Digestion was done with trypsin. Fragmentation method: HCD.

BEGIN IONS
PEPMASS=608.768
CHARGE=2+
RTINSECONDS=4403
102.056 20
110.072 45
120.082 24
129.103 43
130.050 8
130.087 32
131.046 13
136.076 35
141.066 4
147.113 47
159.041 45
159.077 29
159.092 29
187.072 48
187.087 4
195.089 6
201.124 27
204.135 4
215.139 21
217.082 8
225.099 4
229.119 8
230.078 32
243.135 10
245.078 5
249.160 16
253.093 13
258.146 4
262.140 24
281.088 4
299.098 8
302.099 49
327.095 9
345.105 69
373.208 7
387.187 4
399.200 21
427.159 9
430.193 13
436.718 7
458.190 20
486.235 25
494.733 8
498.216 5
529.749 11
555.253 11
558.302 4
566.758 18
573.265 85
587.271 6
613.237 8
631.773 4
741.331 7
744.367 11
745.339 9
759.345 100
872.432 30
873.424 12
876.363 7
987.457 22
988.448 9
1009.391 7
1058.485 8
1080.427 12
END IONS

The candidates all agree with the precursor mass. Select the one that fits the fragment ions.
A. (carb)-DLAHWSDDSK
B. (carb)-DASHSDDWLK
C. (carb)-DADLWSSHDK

Answer C: (carb)-DADLWSSHDK.

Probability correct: 0.99
Identified fragments: 110.072 H immonium, 129.103 y1-H2O, 130.087 y1-NH3, 131.046 a1, 147.113 y1, 159.041 b1, 159.077 internal AD-CO, 159.092 W immonium, 187.072 internal AD, 201.124 internal DL-CO, 225.099 internal SH, 229.119 internal DL, 230.078 b2, 253.093 internal HD, 262.140 y2, 327.095 b3-H2O, 345.105 b3, 399.200 y3, 427.159 internal SSHD, 430.193 a4, 436.718 y7 2+, 458.190 b4, 486.235 y4, 529.749 y9 2+, 555.253 y5-H2O, 573.265 y5, 741.331 y6-H2O, 759.345 y6, 872.432 y7, 987.457 y8, 1058.485 y9